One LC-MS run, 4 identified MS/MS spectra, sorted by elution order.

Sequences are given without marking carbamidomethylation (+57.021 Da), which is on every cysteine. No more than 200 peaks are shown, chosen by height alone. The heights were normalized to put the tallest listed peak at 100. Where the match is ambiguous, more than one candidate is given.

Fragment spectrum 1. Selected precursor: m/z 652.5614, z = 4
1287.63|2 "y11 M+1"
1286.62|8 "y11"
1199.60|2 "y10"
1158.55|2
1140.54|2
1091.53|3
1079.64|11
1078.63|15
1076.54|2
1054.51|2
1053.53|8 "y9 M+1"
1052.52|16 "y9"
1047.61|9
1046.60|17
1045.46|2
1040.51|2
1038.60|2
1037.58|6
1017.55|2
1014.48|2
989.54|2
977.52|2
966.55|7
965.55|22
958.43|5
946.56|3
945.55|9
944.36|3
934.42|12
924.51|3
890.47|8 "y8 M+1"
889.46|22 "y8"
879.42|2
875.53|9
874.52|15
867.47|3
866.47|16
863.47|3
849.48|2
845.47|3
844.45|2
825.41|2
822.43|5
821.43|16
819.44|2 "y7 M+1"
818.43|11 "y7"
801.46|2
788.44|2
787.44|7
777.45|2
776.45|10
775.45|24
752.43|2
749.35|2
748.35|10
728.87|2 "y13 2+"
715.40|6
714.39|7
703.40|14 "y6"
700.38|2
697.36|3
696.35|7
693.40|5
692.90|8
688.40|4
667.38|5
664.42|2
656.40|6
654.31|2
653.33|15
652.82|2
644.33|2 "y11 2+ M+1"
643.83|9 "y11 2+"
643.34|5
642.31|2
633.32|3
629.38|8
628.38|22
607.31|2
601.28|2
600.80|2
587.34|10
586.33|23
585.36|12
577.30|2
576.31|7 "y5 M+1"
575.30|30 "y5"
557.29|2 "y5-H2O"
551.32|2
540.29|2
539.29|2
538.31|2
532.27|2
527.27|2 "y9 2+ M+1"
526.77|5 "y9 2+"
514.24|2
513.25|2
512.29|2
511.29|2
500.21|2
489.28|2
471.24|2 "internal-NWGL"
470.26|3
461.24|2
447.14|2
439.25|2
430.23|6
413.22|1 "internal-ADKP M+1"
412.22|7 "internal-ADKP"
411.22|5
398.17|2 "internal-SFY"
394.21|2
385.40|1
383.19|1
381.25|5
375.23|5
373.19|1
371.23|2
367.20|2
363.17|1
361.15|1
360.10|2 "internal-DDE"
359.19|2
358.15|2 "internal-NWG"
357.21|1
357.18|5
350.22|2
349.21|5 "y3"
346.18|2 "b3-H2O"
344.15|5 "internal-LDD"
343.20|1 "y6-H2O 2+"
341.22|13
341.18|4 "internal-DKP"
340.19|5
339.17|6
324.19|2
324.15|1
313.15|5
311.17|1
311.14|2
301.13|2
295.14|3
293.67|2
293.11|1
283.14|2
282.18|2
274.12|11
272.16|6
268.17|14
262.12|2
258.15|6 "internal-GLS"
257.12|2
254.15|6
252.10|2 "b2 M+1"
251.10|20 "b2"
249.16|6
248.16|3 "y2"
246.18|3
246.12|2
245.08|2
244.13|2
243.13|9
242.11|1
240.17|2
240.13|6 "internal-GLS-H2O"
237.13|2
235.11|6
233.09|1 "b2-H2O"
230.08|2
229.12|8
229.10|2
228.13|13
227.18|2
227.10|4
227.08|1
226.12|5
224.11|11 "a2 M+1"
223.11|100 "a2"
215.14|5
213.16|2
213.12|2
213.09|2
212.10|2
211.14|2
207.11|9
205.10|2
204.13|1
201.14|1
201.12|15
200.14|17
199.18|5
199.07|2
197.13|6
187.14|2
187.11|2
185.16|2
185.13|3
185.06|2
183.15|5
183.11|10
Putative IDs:
#1 SYLDDEKNWGLSFYADKPETTK, probability 90%
Chemical formula: C118H171N27O40
Calculated mass: 2606.2177 Da
From protein: Alpha-1-acid glycoprotein 2 (ORM2, P19652)

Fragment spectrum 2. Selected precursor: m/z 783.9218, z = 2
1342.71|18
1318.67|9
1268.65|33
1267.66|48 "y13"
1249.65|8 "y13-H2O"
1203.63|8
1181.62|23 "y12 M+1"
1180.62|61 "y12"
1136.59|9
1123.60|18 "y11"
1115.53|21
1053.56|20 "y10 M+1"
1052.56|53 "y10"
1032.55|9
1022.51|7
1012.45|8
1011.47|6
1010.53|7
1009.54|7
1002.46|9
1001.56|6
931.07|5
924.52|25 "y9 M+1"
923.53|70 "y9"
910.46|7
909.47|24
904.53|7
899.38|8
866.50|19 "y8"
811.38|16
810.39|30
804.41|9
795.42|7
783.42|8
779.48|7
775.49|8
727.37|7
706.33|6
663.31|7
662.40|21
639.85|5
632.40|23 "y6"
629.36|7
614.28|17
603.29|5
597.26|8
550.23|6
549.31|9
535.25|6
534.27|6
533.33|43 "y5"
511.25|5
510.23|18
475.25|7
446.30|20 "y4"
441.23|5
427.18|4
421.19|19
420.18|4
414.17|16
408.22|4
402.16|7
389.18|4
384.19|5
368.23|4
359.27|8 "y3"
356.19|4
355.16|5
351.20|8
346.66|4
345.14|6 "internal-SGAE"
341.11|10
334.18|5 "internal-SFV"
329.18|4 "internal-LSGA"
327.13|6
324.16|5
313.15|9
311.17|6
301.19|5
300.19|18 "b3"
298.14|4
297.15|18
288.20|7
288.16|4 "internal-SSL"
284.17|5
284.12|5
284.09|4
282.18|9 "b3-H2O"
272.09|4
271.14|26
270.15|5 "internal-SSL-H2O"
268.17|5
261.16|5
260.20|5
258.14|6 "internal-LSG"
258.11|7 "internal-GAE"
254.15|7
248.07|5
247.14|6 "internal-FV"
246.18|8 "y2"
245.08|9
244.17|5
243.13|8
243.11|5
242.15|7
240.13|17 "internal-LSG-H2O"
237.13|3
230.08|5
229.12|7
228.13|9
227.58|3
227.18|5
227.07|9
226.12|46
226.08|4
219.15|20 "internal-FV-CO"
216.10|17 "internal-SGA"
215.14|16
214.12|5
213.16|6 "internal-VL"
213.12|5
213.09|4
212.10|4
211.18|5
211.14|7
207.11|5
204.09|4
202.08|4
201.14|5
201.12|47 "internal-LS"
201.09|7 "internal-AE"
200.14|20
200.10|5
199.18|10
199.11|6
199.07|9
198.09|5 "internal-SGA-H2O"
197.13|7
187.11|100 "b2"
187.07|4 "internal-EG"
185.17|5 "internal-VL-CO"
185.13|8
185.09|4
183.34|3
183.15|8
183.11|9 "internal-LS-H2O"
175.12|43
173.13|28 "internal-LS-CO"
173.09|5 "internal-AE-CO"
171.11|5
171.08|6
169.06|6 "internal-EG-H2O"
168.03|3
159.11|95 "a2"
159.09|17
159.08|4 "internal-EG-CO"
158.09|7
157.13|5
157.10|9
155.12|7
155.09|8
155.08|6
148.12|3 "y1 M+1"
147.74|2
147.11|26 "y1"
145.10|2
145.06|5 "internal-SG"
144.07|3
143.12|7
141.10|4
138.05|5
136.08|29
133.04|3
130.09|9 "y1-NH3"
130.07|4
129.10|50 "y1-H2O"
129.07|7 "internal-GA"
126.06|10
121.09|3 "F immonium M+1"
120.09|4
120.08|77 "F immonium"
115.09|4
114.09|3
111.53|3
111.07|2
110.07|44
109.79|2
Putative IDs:
#1 SVLSGAEGSFVSSLVK, probability 99%
Chemical formula: C69H115N17O24
Calculated mass: 1565.8301 Da
From protein: Regenerating islet-derived protein 3-alpha (REG3A, Q06141)

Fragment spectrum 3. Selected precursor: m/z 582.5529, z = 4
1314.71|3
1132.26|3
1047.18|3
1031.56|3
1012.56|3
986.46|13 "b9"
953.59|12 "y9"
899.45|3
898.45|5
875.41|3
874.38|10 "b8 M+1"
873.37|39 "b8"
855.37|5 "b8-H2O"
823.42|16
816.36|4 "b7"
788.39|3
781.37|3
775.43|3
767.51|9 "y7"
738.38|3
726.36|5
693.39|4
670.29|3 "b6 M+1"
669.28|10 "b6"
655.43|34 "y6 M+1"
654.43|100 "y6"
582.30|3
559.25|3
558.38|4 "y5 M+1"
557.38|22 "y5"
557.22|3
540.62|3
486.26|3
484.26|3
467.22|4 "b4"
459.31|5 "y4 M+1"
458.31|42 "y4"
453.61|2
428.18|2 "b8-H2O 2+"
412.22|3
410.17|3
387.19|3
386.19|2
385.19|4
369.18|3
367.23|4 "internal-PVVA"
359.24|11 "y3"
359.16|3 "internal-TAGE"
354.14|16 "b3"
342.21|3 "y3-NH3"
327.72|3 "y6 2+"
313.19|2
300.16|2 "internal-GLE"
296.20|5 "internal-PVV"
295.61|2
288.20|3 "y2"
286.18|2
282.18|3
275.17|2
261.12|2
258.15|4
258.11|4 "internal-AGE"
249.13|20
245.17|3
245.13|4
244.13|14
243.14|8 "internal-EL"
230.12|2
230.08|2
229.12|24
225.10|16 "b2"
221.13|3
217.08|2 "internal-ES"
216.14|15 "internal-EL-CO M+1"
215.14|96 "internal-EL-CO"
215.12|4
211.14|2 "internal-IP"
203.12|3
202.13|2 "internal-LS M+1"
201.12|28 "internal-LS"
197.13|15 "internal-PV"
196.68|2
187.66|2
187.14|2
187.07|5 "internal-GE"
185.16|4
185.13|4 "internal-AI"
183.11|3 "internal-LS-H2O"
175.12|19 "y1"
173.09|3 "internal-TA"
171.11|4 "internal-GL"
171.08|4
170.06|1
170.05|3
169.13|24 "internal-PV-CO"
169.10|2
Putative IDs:
#1 SHELSDFGLESTAGEIPVVAIR, probability 99%
Chemical formula: C102H163N27O35
Calculated mass: 2326.1805 Da
From protein: Protein disulfide-isomerase A3 (PDIA3, P30101)

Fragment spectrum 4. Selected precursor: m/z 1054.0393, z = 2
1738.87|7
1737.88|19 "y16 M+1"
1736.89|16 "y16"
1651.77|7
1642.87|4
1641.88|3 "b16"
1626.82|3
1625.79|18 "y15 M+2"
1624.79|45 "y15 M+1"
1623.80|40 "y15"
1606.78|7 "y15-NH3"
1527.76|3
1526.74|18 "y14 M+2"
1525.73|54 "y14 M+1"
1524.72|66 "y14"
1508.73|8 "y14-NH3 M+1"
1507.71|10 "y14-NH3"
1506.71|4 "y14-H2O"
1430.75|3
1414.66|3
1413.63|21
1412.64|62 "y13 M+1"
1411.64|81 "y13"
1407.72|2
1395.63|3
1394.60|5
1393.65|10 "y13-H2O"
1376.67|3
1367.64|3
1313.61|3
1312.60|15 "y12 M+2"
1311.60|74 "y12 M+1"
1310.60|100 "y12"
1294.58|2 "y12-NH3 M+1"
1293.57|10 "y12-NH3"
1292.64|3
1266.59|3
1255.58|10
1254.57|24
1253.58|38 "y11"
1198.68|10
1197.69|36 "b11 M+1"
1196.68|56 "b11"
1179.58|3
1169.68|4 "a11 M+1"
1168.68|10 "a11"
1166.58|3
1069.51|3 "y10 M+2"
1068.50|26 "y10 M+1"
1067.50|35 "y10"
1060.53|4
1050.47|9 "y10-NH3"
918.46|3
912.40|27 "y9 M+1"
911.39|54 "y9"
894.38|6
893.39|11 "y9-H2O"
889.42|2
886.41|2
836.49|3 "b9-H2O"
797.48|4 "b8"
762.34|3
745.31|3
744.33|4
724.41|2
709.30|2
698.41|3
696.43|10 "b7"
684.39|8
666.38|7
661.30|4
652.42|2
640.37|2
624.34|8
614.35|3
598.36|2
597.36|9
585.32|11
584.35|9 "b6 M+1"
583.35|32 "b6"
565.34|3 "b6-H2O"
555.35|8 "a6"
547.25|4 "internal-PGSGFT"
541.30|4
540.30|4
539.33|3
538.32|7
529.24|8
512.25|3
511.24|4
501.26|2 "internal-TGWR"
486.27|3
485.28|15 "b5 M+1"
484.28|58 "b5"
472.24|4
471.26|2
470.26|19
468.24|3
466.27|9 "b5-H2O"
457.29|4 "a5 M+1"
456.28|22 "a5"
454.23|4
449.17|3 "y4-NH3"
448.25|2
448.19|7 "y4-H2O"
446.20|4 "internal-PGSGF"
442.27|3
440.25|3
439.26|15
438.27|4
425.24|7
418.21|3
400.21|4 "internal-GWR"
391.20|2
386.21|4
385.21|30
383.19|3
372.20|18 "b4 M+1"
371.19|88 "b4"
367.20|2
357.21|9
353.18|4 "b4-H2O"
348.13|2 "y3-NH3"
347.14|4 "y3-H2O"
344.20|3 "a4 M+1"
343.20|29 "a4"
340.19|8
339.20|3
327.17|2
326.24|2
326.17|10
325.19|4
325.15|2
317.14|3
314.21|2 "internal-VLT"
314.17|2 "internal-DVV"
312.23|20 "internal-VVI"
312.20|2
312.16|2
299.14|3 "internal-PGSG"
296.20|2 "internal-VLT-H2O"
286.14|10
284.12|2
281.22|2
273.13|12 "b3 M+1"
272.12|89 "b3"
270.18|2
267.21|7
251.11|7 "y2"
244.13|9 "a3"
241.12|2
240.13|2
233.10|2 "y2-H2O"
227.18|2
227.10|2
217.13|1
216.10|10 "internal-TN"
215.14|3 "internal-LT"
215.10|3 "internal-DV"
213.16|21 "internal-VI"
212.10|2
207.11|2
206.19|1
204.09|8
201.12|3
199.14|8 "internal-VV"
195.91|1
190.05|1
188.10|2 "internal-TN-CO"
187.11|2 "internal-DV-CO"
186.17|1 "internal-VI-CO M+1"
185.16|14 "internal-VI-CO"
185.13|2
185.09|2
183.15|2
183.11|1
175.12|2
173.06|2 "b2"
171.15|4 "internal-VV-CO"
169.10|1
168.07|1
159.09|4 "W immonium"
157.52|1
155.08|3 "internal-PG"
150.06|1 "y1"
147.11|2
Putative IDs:
#1 GDVVIVLTGWRPGSGFTNTM, probability 99%
Chemical formula: C94H147N25O28S
Calculated mass: 2106.0568 Da
From protein: Pyruvate kinase PKM (PKM, P14618)

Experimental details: organism=Homo sapiens. Recorded for this sample: material: colon mucosa biopsy (sigmoid); clinical group: ulcerative colitis (non-inflamed tissue); method: nanoLC C18, Q Exactive Plus, positive DDA, label-free. Fragmented by HCD.